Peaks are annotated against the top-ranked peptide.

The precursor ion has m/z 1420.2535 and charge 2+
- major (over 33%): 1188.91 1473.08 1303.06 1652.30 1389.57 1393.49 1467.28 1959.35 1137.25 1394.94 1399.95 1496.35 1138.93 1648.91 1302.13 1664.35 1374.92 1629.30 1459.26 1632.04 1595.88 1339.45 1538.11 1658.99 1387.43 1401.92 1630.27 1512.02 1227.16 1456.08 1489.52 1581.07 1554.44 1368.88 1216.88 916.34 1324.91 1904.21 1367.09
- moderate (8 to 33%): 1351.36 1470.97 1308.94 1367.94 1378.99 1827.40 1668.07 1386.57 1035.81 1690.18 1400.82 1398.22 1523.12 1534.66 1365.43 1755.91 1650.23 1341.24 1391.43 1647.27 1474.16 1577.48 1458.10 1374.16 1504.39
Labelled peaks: 1188.91 [y11]; 1303.06 [y12]; 1473.08 [y14]; 1629.30 [y16]; 1959.35 [y19]; 1538.11 [b16]; 1652.30 [b17]; 1474.16 [y14 isotope]; 1630.27 [y16 isotope]
Rank 1: VPAQTSAIITNDGVGINPQQSAGNVFLK
Estimated confidence: tentative

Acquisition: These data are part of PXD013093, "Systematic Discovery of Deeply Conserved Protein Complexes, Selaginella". The sample originates from Selaginella moellendorffii. Conditions of this sample: run type: fraction series; material: green tissue; extract: native protein extract, size exclusion chromatography; fraction: SEC fraction 20. Protease used: trypsin. Instrument used: Orbitrap Fusion Lumos. Fragments were measured at unit resolution, so match them within 0.5 m/z.